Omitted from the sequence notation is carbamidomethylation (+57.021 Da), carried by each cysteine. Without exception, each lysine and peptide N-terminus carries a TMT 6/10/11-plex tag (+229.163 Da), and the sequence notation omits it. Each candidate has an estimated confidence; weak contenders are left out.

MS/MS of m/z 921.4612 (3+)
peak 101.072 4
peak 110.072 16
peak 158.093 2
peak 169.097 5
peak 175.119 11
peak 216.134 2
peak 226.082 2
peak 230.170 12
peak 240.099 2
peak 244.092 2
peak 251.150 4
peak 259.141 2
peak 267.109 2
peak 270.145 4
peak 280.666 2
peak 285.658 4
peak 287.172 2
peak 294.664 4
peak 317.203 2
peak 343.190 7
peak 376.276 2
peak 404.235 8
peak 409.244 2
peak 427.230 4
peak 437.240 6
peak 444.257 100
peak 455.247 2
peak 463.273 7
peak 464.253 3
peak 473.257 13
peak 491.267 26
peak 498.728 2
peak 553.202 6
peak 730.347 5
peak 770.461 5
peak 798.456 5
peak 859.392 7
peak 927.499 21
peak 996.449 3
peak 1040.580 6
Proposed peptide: SSSPPIEIQQNGDALHENGDPATR
Est. probability: 90%
Chemical formula: C112[13C]4H185N34[15N]O43
Calculated mass: 2761.3470 Da
Error: +5.3 ppm
Intensity explained: 88%
Bonds covered: 11 of 23
Organism: Mus musculus
Stretches of unproven order: P4-I6, Q9-L15, N18-D20, P21-T23
Ion assignments: 444.257 y4+; 491.267 b3+; 927.499 b7+; 110.072 Imm-H; 473.257 b3-H2O+; 230.170 cleaved tag; 175.119 y1+; 404.235 b2+; 859.392 y8+; 463.273 a3+; 1040.580 b8+; 437.240 int PPIE; 798.456 b6+; 770.461 a6+; 730.347 y7+; 169.097 int PA; 427.230 y4-NH3+; 270.145 int PAT; 251.150 int LH; 101.072 Imm-Q; 996.449 y9+; 317.203 b1+; 498.728 y9++; 226.082 int EN-H2O; 267.109 int HE; 244.092 int EN; 259.141 y2-NH3+; 158.093 y1-NH3+

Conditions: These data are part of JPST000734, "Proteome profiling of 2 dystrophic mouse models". Sample source (organism): Mus musculus. The sample: strain: C57BL/6 background; material: tibialis anterior muscle; health: mixed: healthy and Duchenne muscular dystrophy models; time: 80 weeks of age; multiplexed genotypes: wild type, mdx, mdx52 (3 mice each); fraction: IEF fraction 32. Protein cleavage by trypsin. The mass spectrometer used was Q Exactive, with HCD as the fragmentation method.